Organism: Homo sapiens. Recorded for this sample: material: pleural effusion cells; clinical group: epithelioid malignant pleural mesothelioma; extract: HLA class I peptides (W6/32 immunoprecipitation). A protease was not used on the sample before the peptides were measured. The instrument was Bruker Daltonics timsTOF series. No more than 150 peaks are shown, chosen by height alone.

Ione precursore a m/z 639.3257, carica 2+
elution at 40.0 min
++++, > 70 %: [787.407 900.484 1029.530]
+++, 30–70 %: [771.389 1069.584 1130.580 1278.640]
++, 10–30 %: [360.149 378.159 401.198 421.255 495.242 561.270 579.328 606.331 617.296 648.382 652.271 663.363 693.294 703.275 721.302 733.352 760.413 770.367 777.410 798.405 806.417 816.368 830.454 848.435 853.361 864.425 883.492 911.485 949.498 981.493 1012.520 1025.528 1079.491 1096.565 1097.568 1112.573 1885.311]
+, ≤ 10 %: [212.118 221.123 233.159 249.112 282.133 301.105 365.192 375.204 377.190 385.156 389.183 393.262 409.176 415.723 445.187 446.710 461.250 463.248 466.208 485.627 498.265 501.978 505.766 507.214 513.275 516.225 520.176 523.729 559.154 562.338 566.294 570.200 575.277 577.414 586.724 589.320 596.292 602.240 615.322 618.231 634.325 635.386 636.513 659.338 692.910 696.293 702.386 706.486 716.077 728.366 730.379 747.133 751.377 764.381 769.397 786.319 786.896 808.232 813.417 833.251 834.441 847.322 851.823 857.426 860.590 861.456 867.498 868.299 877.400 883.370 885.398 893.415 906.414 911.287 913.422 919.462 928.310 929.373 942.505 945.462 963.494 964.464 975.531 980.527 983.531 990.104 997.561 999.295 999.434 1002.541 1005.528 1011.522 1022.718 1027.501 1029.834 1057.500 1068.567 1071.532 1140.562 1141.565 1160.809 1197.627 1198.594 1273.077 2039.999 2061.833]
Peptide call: FTEIGIHLNAY (0.99)
Molecular formula: C60H88N14O17
Calculated mass: 1276.6452 Da
Precursor error: -6.5 ppm
Bonds covered: 10 of 10
From protein: Interferon-induced GTP-binding protein Mx2 (MX2, P20592)
Species: Homo sapiens
Measured neutral mass: 1276.637 Da
Fragment matches: 221.123 a2, 360.149 b3-H2O, 365.192 int(HLN), 378.159 b3, 401.198 int(TEIG), 421.255 int(IGIH), 513.275 b9 2+, 617.296 y5, 730.379 y6, 770.367 y7-NH3, 787.407 y7, 798.405 b7, 883.492 a8, 900.484 y8, 911.485 b8, 1011.522 y9-H2O, 1025.528 b9, 1029.530 y9, 1068.567 a10, 1096.565 b10, 1097.568 b10 M+1, 1112.573 y10-H2O, 1130.580 y10